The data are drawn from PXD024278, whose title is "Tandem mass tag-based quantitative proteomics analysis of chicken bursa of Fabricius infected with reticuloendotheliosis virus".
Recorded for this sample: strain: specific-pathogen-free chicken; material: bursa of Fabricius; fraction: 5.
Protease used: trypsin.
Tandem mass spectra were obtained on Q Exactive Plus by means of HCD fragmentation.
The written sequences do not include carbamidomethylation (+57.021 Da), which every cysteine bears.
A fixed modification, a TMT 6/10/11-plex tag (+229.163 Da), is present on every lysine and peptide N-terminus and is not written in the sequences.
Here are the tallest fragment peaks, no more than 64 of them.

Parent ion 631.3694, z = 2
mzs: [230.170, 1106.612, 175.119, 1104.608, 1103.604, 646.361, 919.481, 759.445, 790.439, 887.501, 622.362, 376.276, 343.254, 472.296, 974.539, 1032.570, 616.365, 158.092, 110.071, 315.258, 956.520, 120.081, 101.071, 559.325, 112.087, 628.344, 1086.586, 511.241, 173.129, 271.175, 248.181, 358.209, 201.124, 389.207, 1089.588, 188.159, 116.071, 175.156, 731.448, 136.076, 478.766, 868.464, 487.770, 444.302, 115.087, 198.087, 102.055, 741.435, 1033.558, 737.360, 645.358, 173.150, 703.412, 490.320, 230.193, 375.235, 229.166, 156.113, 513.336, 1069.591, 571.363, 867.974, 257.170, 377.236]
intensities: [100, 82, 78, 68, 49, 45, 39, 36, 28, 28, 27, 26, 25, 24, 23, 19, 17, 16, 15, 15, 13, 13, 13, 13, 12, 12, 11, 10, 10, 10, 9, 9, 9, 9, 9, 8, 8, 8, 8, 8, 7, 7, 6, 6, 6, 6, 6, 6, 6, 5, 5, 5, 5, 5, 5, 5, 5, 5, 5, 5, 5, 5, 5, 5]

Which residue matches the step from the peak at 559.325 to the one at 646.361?
A residue mass of 87.032, that of serine (S), matches the observed gap of 87.036.

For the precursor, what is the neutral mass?
Subtract 1.00728 from the m/z and multiply the result by 2: 1260.724 Da.

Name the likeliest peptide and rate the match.
LESSIQSLR
Chance of being right: 0.99

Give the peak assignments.
imm. Q at 101.07 | imm. E at 102.06 | imm. R-NH3 at 112.09 | y1-NH3 at 158.09 | internal-SI-CO at 173.13 | y1 at 175.12 | internal-SI at 201.12 | tag ion at 230.17 | y2-NH3 at 271.18 | a1 at 315.26 | b1 at 343.25 | y3-NH3 at 358.21 | y3 at 375.24 | a2 at 444.30 | b2 at 472.30 | b3 at 559.33 | precursor-H2O^2 at 622.36 | b4-H2O at 628.34 | b4 at 646.36 | y6 at 703.41 | a5 at 731.45 | b5-H2O at 741.44 | b5 at 759.45 | y7 at 790.44 | b6 at 887.50 | y8 at 919.48 | b7-H2O at 956.52 | b7 at 974.54